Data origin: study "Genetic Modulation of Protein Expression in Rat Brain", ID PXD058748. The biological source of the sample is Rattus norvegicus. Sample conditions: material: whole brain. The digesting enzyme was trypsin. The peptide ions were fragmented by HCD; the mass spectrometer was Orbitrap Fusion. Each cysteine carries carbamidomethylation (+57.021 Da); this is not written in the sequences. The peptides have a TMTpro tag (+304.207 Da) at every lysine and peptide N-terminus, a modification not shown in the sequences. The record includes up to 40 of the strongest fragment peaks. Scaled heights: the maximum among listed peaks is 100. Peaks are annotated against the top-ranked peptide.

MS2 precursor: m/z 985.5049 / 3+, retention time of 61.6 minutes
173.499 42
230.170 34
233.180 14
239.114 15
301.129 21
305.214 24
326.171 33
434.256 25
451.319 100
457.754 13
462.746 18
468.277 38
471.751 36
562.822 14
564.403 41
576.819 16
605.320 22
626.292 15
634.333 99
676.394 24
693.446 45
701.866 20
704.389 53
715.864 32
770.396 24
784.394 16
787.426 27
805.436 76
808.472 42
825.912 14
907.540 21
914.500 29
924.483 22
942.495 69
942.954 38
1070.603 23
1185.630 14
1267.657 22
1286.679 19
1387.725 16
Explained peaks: y1 451.319 | y2 564.403 | y3 693.446 | y4 808.472 | y5 907.540 | y6 1070.603 | y7 1185.630 | y8 1286.679 | y9 1387.725 | b1 434.256 | b3 605.320 | b4 704.389 | b5 805.436 | b6 942.495 | b6++ 471.751 | b8++ 576.819 | b9 1267.657 | b9++ 634.333 | b10++ 715.864 | b11++ 784.394 | b14++ 942.954 | b5-H2O 787.426 | b6-H2O 924.483 | b6-H2O++ 462.746 | b12-H2O++ 825.912 | a4 676.394 | a6 914.500 | int(TH) 239.114 | int(YH) 301.129 | int(PID) 326.171 | int(PIDYH) 626.292 | whole tag 305.214
Sequences that fit: {"ENGVTHPIDYHTTDYVDEIK": "confident"}
PTMs: only the fixed ones
Molecular formula: C119[13C]14H202N28[15N]4O43
Calculated monoisotopic mass: 2953.4955 Da
Precursor mass error: -0.9 ppm
Share of listed intensity explained: 84%
Bond coverage: 17 of 19